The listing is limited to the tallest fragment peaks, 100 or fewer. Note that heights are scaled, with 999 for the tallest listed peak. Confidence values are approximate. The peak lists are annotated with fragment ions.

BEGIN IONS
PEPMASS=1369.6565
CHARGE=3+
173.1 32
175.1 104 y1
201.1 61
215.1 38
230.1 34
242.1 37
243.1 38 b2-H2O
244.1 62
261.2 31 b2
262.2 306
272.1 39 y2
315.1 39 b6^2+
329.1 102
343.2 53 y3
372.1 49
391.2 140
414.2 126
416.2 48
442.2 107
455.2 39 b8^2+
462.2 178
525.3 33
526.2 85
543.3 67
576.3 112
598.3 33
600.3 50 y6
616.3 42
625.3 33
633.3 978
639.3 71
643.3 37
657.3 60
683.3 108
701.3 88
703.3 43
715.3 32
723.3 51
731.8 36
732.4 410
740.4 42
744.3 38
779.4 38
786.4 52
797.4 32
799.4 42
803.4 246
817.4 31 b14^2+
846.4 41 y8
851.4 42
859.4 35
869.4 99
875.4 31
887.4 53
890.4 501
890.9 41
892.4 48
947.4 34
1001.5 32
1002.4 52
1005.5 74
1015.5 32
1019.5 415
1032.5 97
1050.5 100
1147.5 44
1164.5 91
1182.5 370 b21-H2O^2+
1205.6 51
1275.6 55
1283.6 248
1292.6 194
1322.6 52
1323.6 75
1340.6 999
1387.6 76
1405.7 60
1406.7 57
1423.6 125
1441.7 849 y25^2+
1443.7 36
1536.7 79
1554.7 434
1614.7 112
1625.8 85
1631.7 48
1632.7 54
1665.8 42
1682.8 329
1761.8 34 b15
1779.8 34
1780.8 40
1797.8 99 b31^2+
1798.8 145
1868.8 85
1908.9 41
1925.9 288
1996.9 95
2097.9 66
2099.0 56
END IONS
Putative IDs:
1) M[Oxidation]ISSGHELTTDYDEKALHELGFKDMQMVFVSLGAPR and a calcium ion in place of two protons (+37.947 Da), position not fixed by the fragments | less likely
Precursor neutral mass: 4105.948 Da

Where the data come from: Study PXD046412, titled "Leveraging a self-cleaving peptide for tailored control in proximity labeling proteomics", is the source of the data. This sample is of Homo sapiens origin. Conditions of this sample: material: cells; extract: streptavidin pull-down of biotinylated proteins. Proteolytic enzyme: trypsin. Mass spectrometer used: Q Exactive HF. MS2 resolution: low (0.5 m/z tolerance).